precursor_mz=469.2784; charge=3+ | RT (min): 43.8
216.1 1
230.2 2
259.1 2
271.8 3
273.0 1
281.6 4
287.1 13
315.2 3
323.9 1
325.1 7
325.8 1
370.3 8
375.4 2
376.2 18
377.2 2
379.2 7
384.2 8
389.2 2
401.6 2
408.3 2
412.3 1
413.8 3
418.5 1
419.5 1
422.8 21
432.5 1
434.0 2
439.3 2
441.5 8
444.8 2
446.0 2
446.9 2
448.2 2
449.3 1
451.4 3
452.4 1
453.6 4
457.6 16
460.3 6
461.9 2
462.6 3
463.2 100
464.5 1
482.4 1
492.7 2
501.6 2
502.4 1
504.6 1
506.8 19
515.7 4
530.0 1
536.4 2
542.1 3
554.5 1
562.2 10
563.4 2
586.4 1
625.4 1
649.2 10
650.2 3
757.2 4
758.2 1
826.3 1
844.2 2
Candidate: [TMT6plex]-ALQSQSWK[TMT6plex] (confidence 99%)
Calculated mass: 1404.8131 Da
Explained intensity: 65%
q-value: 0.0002
Protein: Proteasome adapter and scaffold protein ECM29 (Ecpas, Q6PDI5)
Protein positions: 1530-1537
Precursor neutral mass: 1404.813 Da
Order not fixed by the main ion series: A1-Q3
Annotation: 281.6 -> y2 2+, 315.2 -> b4 2+, 325.1 -> y3 2+, 370.3 -> b5-H2O 2+, 376.2 -> y1, 377.2 -> y1 isotope, 379.2 -> b5 2+, 422.8 -> b6 2+, 463.2 -> prec-H2O 3+, 506.8 -> b7-H2O 2+, 515.7 -> b7 2+, 542.1 -> b3, 562.2 -> y2, 563.4 -> y2 isotope, 649.2 -> y3, 650.2 -> y3 isotope, 757.2 -> b5, 758.2 -> b5 isotope, 844.2 -> b6

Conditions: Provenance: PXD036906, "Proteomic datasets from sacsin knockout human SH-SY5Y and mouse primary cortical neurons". The sample is from Mus musculus. Enzyme used for proteolysis: trypsin. Fragmentation | CID. Fragments were measured at unit resolution, so match them within 0.5 m/z.